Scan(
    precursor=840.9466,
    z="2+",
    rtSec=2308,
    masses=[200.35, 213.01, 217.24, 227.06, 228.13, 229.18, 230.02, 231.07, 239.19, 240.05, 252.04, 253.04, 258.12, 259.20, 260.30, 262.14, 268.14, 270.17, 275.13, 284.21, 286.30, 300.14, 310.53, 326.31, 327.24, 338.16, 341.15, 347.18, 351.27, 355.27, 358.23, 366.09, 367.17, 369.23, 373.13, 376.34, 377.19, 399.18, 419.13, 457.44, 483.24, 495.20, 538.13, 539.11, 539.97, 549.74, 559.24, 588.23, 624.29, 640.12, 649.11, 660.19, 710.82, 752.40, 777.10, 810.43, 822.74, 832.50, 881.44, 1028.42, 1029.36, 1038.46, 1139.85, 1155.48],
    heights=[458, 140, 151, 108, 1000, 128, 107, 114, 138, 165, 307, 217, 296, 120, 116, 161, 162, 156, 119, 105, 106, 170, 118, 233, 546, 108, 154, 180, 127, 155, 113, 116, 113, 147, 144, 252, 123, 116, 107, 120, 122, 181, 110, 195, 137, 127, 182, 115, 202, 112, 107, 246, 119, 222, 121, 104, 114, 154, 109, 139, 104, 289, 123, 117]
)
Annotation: b2 228.13, b3 327.24, a2 200.35, y9 1038.46, y6 660.19, y5 559.24, y3-H2O 355.27, y3 373.13
Top candidate: NLVQSTSYQTGELIK
Estimated confidence: 99%
Also possible: none
Chemical formula: C73H121N19O26 | Calculated mass: 1679.8730 Da | Precursor mass error: +3.3 ppm | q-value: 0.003 | Source protein: Two-component system WalR/WalK regulatory protein YycH (yycH, Q794W0) | Species: Bacillus subtilis | Measured neutral mass: 1679.879 Da | Residues the ladder does not order: N1-L2, Q4-T6, S7-Q9, G11-E12, L13-K15

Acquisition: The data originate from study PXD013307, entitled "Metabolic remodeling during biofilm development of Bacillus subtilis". Species sampled: Bacillus subtilis subsp. subtilis NCIB 3610 = ATCC 6051 = DSM 10. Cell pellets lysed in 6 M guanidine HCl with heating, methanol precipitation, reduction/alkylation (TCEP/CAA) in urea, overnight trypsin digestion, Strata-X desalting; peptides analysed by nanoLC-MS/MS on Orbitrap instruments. The sample: strain: NCIB 3610; material: pellicle biofilm cells; time: 28 h. The peptides come from proteins digested with trypsin. The experiment used HCD for fragmentation. Expect fragment mass errors of up to 0.5 m/z.